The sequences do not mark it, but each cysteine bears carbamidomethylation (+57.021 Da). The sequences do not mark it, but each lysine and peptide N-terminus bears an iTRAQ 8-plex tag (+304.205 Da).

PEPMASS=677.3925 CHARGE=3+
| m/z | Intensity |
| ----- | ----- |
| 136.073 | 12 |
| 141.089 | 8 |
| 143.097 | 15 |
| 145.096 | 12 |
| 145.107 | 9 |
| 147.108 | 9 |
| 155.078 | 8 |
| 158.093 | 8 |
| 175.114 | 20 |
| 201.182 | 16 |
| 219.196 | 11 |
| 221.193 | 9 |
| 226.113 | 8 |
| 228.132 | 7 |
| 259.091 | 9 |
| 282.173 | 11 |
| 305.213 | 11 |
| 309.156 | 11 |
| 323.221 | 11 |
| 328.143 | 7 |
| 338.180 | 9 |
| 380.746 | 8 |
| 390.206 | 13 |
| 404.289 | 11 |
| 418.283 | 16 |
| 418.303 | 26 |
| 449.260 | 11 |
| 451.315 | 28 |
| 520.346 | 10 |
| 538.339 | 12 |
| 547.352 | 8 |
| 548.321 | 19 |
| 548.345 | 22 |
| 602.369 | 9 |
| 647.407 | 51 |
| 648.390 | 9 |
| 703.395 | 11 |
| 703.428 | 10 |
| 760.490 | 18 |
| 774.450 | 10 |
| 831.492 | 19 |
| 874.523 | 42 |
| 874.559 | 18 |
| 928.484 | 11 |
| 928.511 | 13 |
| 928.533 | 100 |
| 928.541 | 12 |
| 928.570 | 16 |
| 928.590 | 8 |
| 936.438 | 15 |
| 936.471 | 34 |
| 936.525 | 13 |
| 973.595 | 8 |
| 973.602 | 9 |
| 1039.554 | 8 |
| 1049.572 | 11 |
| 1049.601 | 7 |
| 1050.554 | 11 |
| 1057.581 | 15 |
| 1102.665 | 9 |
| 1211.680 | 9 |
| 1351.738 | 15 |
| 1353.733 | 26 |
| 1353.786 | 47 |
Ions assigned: 390.206 -> y4, 602.369 -> y6, 774.450 -> y8, 928.511 -> y10, 1057.581 -> y11, 449.260 -> b2, 548.345 -> b3, 647.407 -> b4, 760.490 -> b5, 874.523 -> b6, 973.595 -> b7, 158.093 -> y1-NH3, 1039.554 -> y11-H2O, 520.346 -> a3, 305.213 -> tag ion
Peptide: SGVVLNVEPGATVLGGTR (prob. 0.99)
PTMs: only the fixed ones | Chemical formula: C81[13C]7H152N25[15N]O28 | Calculated mass: 2029.1475 Da | Bonds covered: 10 of 17 | Precursor neutral mass: 2029.156 Da

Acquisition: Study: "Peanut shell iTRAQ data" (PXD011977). Taxonomy: Arachis hypogaea. Conditions of this sample: run type: fraction series; material: shell; extract: high-pH reversed-phase peptide fraction; itraq channels: mixed treatment conditions. Cleavage enzyme: trypsin. Analysis was carried out on TripleTOF 5600.